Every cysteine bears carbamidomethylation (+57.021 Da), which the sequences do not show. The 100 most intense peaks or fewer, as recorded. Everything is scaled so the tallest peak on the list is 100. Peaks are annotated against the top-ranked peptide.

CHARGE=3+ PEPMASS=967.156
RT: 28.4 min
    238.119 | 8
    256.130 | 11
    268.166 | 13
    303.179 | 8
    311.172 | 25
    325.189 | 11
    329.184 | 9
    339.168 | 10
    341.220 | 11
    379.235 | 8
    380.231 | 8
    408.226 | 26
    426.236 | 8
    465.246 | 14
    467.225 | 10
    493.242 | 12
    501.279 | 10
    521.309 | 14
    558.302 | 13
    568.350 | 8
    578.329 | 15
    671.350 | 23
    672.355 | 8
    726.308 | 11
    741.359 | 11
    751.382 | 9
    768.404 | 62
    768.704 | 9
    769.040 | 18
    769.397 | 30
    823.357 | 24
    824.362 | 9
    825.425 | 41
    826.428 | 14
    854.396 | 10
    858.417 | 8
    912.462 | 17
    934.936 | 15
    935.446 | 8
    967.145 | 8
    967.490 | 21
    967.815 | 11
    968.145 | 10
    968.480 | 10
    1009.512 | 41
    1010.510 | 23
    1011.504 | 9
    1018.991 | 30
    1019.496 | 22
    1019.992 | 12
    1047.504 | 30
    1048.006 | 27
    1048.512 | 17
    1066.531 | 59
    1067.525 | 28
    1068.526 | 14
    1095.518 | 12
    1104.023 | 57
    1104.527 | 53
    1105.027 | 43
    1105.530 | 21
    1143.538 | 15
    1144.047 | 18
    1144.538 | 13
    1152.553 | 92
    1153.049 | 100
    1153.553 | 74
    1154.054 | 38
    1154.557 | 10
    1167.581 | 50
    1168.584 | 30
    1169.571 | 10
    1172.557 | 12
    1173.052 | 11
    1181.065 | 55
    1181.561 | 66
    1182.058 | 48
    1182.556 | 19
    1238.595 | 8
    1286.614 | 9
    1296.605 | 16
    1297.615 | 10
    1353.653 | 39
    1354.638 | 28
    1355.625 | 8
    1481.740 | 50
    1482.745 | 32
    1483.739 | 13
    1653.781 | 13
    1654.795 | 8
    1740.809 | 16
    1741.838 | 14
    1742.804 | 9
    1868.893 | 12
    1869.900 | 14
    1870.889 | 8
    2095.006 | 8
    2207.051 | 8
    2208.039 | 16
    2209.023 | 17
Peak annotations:
- 303.179: y3 +GAR
- 501.279: y5 +PT
- 558.302: y6 +G
- 671.350: y7 +P[+15.9949]
- 768.404: y8 +P
- 825.425: y9 +G
- 912.462: y10 +S
- 1009.512: y11 +P
- 1066.531: y12 +G
- 1167.581: y13 +T
- 1296.605: y14 +E
- 1353.653: y15 +G
- 1481.740: y16 +K
- 1653.781: y18 +GD
- 1740.809: y19 +S
- 1868.893: y21 +GA
- 934.936: y21(2+)
- 1018.991: y23(2+) +PA
- 1047.504: y24(2+) +G
- 2207.051: y25 +P[+15.9949]
- 1104.023: y25(2+)
- 1152.553: y26(2+) +P
- 1181.065: y27(2+) +G
- 329.184: b4
- 426.236: b5 +P
- 751.382: y8-17
- 1095.518: y25-17(2+)
- 1143.538: y26-18(2+)
- 1172.557: y27-17(2+)
- 311.172: b4-18
- 408.226: b5-18
- 521.309: b6-18
- 578.329: b7-18
- 858.417: b20-17(2+)
- 1354.638: b32-17(2+)
- 967.145: p(3+)
- 238.119: int(TGP-18)
- 256.130: int(TGP)
- 268.166: int(GPI)
- 325.189: int(GPIG)
- 339.168: int(P[+15.9949]GPA)
- 467.225: int(P[+15.9949]GPAGA)
- 493.242: int(PP[+15.9949]GPAG)
- 672.355: y7 iso1
- 826.428: y9 iso1
- 935.446: y21(2+) iso1
- 1010.510: y11 iso1
- 1019.496: y23(2+) iso1
- 1019.992: y23(2+) iso2
- 1048.006: y24(2+) iso1
- 1048.512: y24(2+) iso2
- 1067.525: y12 iso1
- 1068.526: y12 iso2
- 1104.527: y25(2+) iso1
- 1105.027: y25(2+) iso2
- 1105.530: y25(2+) iso3
- 1144.047: y26-18(2+) iso1
- 1144.538: y26-18(2+) iso2
- 1153.049: y26(2+) iso1
- 1153.553: y26(2+) iso2
- 1154.054: y26(2+) iso3
- 1168.584: y13 iso1
- 1173.052: y27-17(2+) iso1
- 1181.561: y27(2+) iso1
- 1182.058: y27(2+) iso2
- 1182.556: y27(2+) iso3
- 1297.615: y14 iso1
- 1482.745: y16 iso1
- 1483.739: y16 iso2
- 1654.795: y18 iso1
- 1869.900: y21 iso1
- 1870.889: y21 iso2
- 2208.039: y25 iso1
- 2209.023: y25 iso2
Candidates, best first:
1. GLTGPIGPP[+15.9949]GPAGASGDKGETGPSGPP[+15.9949]GPTGAR - 90%
Elemental formula: C122H195N37O45 | Explained intensity: 86% | Bond coverage: 23 of 32 | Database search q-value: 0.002 | Species: Cavia porcellus

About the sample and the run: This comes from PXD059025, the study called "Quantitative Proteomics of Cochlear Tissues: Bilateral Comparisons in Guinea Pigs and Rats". Species listed for the study: Rattus norvegicus and Cavia porcellus. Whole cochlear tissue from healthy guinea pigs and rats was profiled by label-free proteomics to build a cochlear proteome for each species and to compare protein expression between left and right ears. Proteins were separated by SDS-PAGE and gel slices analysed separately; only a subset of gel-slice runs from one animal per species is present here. Experimental condition: run type: fraction series; material: cochlea (whole tissue); health: healthy; extract: SDS-PAGE in-gel trypsin digest; fraction: gel slice 3. Peptides were produced with trypsin as the protease. Recorded with HCD fragmentation (instrument: Q Exactive).